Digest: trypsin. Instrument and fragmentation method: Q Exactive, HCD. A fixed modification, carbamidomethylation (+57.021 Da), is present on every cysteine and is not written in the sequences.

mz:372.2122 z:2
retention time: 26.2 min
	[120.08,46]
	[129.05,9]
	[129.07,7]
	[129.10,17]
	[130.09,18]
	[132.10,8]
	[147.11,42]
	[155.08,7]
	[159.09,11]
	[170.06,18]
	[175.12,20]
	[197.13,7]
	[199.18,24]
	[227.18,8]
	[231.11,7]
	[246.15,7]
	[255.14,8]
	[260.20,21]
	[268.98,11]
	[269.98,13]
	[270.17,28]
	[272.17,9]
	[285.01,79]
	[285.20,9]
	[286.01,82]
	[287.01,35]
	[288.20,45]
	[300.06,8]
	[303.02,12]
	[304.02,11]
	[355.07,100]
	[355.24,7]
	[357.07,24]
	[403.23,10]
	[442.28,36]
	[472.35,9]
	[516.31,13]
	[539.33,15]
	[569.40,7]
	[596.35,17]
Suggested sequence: FGPGLPR
Est. probability: 99%
Modifications: none
Formula: C35H54N10O8
Precursor mass error: -3.7 ppm
Intensity explained: 21%
Bonds covered: 5 of 6
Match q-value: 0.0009
Order taken from the database: G4-L5
Explained peaks:
immonium F: 120.08
y4: 442.28
y5++: 270.17
y1: 175.12
y6: 596.35
y5: 539.33
y2: 272.17
y2-NH3: 255.14